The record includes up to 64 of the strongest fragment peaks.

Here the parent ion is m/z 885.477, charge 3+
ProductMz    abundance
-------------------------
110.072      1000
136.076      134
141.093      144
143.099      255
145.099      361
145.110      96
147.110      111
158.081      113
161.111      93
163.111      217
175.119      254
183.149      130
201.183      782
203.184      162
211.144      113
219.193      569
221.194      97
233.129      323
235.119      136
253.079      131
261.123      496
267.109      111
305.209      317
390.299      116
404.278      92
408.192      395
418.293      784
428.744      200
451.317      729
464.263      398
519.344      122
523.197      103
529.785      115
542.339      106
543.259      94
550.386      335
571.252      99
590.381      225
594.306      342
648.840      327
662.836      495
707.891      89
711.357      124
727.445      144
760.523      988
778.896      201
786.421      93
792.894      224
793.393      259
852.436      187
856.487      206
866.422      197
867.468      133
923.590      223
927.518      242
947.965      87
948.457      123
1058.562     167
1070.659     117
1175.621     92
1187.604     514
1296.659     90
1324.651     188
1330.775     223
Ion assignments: 110.07 = immonium H | 136.08 = immonium Y | 183.15 = internal PI-CO | 211.14 = internal PI | 233.13 = internal PY-CO | 235.12 = internal HP | 261.12 = internal PY | 267.11 = internal HE | 390.30 = a1 | 408.19 = internal PYF | 418.29 = b1 | 428.74 = b5^2 | 451.32 = y1 | 464.26 = b6^2 | 519.34 = b2 | 529.79 = b7^2 | 550.39 = y2 | 571.25 = internal PYFY | 590.38 = b3 | 594.31 = b8^2 | 662.84 = b9^2 | 711.36 = b10^2 | 727.45 = b4 | 760.52 = y4 | 792.89 = b11^2 | 793.39 = b11^2 isotope | 856.49 = b5 | 866.42 = b12^2 | 923.59 = y5 | 927.52 = b6 | 947.97 = b13^2 | 1058.56 = b7 | 1070.66 = y6 | 1187.60 = b8 | 1296.66 = a9 | 1324.65 = b9 | 1330.78 = y8
Match: (itraq8)-LTAHEAMEHPYFYPIVK(itraq8) - 99%
Calculated monoisotopic mass: 2653.4188 Da; Intensity explained: 67%; Bonds covered: 15 of 16; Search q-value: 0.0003; Precursor neutral mass: 2653.409 Da; Residues the ladder does not order: P14-I15

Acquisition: The sample material stems from Penaeus vannamei. Proteins were proteolysed with trypsin. The measurements were made on Q Exactive HF.